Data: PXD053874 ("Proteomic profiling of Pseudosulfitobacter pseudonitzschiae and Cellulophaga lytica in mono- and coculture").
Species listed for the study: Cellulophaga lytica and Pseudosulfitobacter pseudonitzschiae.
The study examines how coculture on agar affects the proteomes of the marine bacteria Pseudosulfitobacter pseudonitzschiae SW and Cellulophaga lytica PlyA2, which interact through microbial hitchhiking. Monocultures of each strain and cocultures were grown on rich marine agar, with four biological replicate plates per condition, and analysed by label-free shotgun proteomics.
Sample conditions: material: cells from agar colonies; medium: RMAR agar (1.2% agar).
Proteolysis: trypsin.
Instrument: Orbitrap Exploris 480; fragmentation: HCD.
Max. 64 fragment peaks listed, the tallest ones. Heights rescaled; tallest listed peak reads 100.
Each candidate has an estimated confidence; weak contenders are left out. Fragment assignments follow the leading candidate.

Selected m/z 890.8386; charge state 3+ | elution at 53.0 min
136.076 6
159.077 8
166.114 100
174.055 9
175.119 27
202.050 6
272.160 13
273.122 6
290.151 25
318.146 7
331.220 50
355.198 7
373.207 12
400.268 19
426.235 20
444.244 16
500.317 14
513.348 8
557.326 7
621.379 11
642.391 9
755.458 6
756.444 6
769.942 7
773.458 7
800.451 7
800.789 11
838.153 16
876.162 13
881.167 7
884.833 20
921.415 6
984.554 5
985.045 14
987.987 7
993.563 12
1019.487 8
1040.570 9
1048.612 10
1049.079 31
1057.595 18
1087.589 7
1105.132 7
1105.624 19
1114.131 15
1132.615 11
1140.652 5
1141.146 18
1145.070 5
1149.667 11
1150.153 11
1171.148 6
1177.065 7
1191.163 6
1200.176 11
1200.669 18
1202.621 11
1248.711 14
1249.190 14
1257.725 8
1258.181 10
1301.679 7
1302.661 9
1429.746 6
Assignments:
- 175.119: y1 +R
- 331.220: y2 +R
- 166.114: y2 2+
- 773.458: y6
- 500.317: y8 2+ +LL
- 621.379: y10 2+ +IE
- 769.942: y13 2+ +PAE
- 993.563: y17 2+
- 1057.595: y18 2+ +Q
- 1114.131: y19 2+ +I
- 1149.667: y20 2+ +A
- 1200.176: y21 2+ +T
- 800.451: y21 3+
- 159.077: b2 +SA
- 272.160: b3 +L
- 373.207: b4 +T
- 444.244: b5 +A
- 557.326: b6 +I
- 1132.615: b11
- 1429.746: b14 +PAE
- 1248.711: b23 2+
- 755.458: y6-H2O
- 756.444: y6-NH3
- 984.554: y17-H2O 2+
- 985.045: y17-NH3 2+
- 1049.079: y18-NH3 2+
- 1105.132: y19-H2O 2+
- 1105.624: y19-NH3 2+
- 1140.652: y20-H2O 2+
- 1141.146: y20-NH3 2+
- 1191.163: y21-H2O 2+
- 355.198: b4-H2O
- 426.235: b5-H2O
- 884.833: prec-H2O 3+
- 800.789: y21 3+ iso1
- 1200.669: y21 2+ iso1
Match: SALTAIQSFGRPAEIELLTLIDRR, 99%
Modifications: none
Theoretical neutral mass: 2669.4864 Da
Precursor error: +2.8 ppm
Intensity explained: 68%
Cleavages seen: 12 of 23
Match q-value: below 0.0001
Organism: Cellulophaga lytica
Neutral mass: 2669.494 Da
Residues whose order the peaks leave open: S1-A2, S8-R11, P12-E14, I15-E16, T19-D22